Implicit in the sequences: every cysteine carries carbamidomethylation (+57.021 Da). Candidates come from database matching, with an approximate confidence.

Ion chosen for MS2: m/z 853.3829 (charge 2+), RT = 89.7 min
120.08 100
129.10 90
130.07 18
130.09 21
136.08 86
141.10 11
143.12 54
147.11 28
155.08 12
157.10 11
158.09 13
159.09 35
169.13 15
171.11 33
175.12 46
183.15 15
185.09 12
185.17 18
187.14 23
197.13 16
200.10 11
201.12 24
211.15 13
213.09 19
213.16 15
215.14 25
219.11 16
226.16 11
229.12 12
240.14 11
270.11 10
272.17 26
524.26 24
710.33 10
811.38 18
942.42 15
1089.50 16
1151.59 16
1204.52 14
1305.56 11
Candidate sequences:
  AVETTDFMTADWYR (almost certain)
Modifications: none | Calculated monoisotopic mass: 1704.7454 Da | Explained intensity: 52% | Protein: GMP synthase [glutamine-hydrolyzing] (guaA, Q1PX01) | Residues: 465-478 | Order not fixed by the main ion series: A1-V2, E3-T4, A10-D11, W12-Y13
Assignments:
120.08 100 immonium F
129.10 90 n/a
130.07 18 n/a
130.09 21 n/a
136.08 86 immonium Y
141.10 11 n/a
143.12 54 a2
147.11 28 n/a
155.08 12 n/a
157.10 11 n/a
158.09 13 y1-17
159.09 35 immonium W
169.13 15 n/a
171.11 33 b2
175.12 46 y1
183.15 15 n/a
185.09 12 n/a
185.17 18 n/a
187.14 23 n/a
197.13 16 n/a
200.10 11 n/a
201.12 24 int(VE-28)
211.15 13 n/a
213.09 19 n/a
213.16 15 n/a
215.14 25 n/a
219.11 16 n/a
226.16 11 n/a
229.12 12 int(VE)
240.14 11 n/a
270.11 10 n/a
272.17 26 n/a
524.26 24 y3
710.33 10 y5
811.38 18 y6
942.42 15 y7
1089.50 16 y8
1151.59 16 n/a
1204.52 14 y9
1305.56 11 y10

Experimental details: Species listed for the study: Candidatus Kuenenia stuttgartensis and Candidatus Brocadia sapporoensis. The sample: material: enrichment culture biomass. Proteins were proteolysed with trypsin. Which instrument and fragmentation? Q Exactive and HCD.